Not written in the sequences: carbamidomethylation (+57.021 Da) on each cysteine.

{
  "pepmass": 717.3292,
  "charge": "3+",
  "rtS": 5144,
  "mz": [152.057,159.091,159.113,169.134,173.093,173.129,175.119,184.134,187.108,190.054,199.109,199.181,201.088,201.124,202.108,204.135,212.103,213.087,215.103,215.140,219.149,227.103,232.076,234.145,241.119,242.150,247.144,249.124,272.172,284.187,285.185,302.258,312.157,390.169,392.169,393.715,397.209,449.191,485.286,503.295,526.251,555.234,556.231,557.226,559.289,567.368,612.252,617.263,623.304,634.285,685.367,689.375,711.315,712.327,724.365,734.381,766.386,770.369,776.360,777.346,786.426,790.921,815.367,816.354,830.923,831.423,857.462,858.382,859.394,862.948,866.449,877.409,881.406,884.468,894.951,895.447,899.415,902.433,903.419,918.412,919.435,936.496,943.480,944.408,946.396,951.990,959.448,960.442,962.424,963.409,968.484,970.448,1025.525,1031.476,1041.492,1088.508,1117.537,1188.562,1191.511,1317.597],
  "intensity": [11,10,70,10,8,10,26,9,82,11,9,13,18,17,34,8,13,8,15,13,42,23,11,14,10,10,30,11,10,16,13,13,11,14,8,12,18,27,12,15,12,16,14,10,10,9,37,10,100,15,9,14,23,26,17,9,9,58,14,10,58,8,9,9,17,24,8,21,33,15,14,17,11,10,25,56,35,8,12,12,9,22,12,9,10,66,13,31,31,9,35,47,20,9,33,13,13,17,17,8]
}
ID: SVFDNAQAEFAAEFPEYSK
Confidence in the match: secure, 99%
PTMs: none
Formula: C98H136N22O33
Theoretical neutral mass: 2148.9640 Da
Mass error: +0.8 ppm
Bonds covered: 12 of 18
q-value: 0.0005
Termini: one end was not made by the enzyme
Residues whose order the peaks leave open: S1-V2, F3-A6, Q7-A8, S18-K19
Ions assigned: a2 159.113, b2 187.108, y3++ 199.109, y2 234.145, y5++ 312.157, int. PEY 390.169, y3 397.209, y4 526.251, b6-NH3 617.263, y5 623.304, b6 634.285, y6 770.369, b8-H2O 815.367, b8-NH3 816.354, y7-H2O 881.406, y7 899.415, b9-H2O 944.408, b9 962.424, y8 970.448, y9 1041.492, y10 1188.562, y11 1317.597

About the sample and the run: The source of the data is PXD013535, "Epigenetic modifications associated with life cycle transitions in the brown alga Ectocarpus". The sample derives from Ectocarpus siliculosus. The sample: strain: Ec32; material: histones from isolated nuclei; extract: acid-extracted histones, SDS-PAGE gel band, protease digest. Digestion of the proteins employed trypsin. The measurements used Q Exactive HF-X as the mass spectrometer and HCD for fragmentation.